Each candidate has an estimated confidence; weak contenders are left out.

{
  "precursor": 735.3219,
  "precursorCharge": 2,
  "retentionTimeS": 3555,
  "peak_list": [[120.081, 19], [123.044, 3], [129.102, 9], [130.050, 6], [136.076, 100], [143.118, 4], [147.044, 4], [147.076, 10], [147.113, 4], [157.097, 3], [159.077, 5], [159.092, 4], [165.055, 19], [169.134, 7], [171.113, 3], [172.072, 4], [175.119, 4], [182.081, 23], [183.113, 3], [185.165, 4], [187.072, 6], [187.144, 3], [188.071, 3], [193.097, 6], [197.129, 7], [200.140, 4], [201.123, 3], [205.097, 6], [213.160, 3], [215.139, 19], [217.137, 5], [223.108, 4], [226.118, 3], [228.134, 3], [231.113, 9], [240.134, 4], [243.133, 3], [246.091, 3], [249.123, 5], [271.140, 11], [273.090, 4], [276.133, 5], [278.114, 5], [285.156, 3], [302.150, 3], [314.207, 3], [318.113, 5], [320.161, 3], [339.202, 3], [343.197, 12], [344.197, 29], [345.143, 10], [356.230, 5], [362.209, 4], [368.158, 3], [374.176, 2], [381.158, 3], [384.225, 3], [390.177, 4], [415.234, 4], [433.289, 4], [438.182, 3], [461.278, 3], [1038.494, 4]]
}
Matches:
- VGNIEYFGMGGYY - 55%
Observed mass: 1468.629 Da
Fragment matches: 120.08 imm(F), 129.10 a2+, 136.08 imm(Y), 157.10 b2+, 182.08 y1+, 246.09 internal GMG, 271.14 b3+, 278.11 internal GGY, 285.16 internal GNI, 345.14 y2+, 356.23 a4+, 368.16 internal YFG, 384.23 b4+

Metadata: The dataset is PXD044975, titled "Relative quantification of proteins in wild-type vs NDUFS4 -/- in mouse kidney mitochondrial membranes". Sample species: Mus musculus. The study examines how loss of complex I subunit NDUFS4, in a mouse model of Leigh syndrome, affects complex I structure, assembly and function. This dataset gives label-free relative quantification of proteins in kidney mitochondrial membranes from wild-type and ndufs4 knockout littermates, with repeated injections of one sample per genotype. Conditions of this sample: material: kidney mitochondrial membranes; genotype: wild type; health: healthy; time: age 4-5 weeks. Enzyme used for proteolysis: trypsin. Note that the data were acquired on Q Exactive HF with HCD fragmentation.